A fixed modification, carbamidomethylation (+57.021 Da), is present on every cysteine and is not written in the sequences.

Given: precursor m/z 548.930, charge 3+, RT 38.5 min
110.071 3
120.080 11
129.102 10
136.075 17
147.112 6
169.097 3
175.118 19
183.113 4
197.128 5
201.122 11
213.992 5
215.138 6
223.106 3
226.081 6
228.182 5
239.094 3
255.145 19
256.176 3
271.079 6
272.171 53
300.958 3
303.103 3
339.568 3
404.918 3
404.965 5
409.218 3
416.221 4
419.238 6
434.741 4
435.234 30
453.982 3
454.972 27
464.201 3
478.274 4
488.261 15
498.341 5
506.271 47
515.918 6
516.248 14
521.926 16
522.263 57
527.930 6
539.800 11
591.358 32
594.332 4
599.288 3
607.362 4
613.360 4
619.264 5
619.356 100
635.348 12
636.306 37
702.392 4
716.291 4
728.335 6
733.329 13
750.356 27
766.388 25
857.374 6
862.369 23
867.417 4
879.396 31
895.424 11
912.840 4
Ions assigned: {"175.118": "y1 +R", "272.171": "y2 +P", "435.234": "y3 +Y", "522.263": "y4 +S", "636.306": "y5 +N", "750.356": "y6 +N", "879.396": "y7 +E", "256.176": "b2 +RV", "419.238": "b3 +Y", "506.271": "b4 +S", "619.356": "b5 +L", "766.388": "b6 +M(+15.99)", "895.424": "b7 +E", "255.145": "y2-NH3", "733.329": "y6-NH3", "862.369": "y7-NH3", "120.080": "b2-NH3++", "488.261": "b4-H2O", "702.392": "b6-CH4SO", "228.182": "a2", "478.274": "a4", "591.358": "a5", "183.113": "SL-H2O internal", "201.122": "SL internal", "136.075": "imm Y"}
Top hit: RVYSLM(+15.99)ENNSYPR
Match confidence: secure
Close rivals: -
Modifications: oxidation on M6
Elemental formula: C70H109N21O23S
Monoisotopic mass: 1643.7726 Da
Protein's organism: Homo sapiens
Residues the ladder does not order: R1-V2

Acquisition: The sample was obtained from Homo sapiens. Digest: trypsin. The spectra were recorded with HCD fragmentation.